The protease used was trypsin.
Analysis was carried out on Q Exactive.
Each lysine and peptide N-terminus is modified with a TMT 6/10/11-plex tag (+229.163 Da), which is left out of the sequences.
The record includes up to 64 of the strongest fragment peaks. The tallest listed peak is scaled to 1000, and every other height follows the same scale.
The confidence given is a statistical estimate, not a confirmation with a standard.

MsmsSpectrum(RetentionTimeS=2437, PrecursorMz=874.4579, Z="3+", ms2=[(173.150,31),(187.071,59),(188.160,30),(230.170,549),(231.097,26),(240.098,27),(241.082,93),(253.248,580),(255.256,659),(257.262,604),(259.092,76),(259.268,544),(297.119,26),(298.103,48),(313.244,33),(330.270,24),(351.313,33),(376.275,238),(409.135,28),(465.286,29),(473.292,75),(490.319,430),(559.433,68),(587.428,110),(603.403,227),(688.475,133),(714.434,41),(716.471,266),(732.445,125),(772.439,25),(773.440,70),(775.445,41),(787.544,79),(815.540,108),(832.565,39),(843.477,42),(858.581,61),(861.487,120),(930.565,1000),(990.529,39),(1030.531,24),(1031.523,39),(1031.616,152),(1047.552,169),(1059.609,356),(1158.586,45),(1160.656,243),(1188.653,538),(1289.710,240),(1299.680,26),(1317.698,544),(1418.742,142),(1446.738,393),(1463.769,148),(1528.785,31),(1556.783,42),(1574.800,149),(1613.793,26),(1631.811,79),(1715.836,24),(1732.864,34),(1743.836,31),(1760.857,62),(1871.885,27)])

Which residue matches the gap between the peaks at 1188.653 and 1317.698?
The distance between the peaks is 129.045, which fits the residue mass of glutamate (E), 129.043.

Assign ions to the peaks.
930.565 (b4), 230.170 (intact tag), 1317.698 (b7), 1188.653 (b6), 490.319 (y2), 1446.738 (b8), 1059.609 (b5), 716.471 (b2), 1160.656 (a6), 376.275 (y1), 603.403 (y3), 1047.552 (y7), 1031.616 (a5), 1574.800 (b9), 1418.742 (a8), 688.475 (a2), 732.445 (y4), 861.487 (y5), 587.428 (b1), 815.540 (b3), 241.082 (int EE-H2O), 787.544 (a3), 1631.811 (b10), 259.092 (int EE), 473.292 (y2-NH3), 559.433 (a1), 1760.857 (b11), 187.071 (int GE), 1158.586 (y8-NH3), 843.477 (y5-H2O), 1556.783 (b9-H2O), 714.434 (y4-H2O), 990.529 (y6), 1732.864 (a11), 1743.836 (b11-NH3), 1871.885 (b12-H2O), 231.097 (int EE-CO), 1299.680 (b7-H2O), 1613.793 (b10-H2O), 1030.531 (y7-NH3)

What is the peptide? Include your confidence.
{"KEVDEEEEQGEEEINK": "fairly high, 90%"}

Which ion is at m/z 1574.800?
m/z 1574.800 is identified as b9, representing the first 9 residues (KEVDEEEEQ), charge 1+.

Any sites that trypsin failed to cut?
Missed sites: 1, after K1.